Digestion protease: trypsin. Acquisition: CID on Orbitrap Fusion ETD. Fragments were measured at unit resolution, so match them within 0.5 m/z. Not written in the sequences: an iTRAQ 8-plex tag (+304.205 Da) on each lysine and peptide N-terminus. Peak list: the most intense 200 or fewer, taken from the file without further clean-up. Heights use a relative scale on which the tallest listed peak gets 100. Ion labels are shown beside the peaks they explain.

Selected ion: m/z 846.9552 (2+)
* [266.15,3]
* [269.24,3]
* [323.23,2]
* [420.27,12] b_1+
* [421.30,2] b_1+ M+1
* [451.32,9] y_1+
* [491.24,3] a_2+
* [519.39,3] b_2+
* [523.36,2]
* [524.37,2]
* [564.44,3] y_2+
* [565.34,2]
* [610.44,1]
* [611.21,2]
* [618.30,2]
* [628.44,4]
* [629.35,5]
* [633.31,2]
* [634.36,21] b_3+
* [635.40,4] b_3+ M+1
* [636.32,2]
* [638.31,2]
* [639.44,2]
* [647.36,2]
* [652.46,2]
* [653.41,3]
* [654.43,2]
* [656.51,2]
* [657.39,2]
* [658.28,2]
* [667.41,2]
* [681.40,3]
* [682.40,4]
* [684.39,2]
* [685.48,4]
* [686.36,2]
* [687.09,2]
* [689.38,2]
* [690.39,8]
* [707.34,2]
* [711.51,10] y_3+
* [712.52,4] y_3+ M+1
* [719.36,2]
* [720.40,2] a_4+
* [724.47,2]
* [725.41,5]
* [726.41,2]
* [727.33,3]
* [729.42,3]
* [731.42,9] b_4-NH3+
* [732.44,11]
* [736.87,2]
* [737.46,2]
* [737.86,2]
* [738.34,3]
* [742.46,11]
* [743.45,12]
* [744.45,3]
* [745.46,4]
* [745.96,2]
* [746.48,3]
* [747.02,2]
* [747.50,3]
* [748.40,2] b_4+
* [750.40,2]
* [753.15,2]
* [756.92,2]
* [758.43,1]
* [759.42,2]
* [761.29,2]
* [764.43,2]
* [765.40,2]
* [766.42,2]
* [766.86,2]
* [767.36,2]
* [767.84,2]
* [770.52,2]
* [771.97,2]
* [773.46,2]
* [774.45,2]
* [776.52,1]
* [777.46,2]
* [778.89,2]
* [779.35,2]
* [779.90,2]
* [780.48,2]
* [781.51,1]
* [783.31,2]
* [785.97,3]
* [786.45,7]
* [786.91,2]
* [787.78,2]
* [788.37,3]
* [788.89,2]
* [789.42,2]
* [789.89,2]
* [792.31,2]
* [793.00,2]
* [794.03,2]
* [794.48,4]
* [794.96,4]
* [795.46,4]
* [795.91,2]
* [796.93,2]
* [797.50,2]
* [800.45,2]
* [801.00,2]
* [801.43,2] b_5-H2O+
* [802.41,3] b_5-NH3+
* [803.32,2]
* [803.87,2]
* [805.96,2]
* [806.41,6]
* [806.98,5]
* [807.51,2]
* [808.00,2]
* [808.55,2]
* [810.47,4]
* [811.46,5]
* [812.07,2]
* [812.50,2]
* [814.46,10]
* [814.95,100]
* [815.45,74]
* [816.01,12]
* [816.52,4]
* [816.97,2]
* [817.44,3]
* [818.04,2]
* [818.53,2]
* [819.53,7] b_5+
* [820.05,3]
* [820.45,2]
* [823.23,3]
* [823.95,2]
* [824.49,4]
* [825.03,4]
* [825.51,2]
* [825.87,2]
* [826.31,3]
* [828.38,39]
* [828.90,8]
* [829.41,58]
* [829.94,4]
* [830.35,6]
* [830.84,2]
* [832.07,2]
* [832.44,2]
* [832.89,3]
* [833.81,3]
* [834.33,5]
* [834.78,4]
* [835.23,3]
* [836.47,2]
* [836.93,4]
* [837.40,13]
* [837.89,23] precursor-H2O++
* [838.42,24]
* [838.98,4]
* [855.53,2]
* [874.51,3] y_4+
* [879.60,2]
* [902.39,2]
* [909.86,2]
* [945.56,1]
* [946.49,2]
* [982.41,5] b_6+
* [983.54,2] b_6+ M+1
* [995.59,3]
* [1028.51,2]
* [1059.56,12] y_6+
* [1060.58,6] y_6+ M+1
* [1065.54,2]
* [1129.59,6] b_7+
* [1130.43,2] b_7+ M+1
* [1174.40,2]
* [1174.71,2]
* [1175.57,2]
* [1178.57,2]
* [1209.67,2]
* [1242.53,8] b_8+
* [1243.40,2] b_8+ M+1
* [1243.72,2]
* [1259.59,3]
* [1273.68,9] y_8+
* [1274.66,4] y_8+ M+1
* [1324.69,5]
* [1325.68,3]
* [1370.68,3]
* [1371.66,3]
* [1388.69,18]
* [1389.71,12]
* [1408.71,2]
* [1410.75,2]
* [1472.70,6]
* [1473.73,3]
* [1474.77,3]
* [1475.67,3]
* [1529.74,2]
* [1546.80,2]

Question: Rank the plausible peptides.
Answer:
1) DVDNAYM[+15.9949]IK 0.99

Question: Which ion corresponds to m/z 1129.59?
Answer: The peak at m/z 1129.59 is the ion b_7+, which here means the first 7 residues (DVDNAYM), charge 1+.

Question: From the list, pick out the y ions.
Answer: y1, y2, y3, y4, y6 and y8.

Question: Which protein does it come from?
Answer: Keratin, type II cytoskeletal 2 epidermal (KRT2, P35908), residues 288 to 296.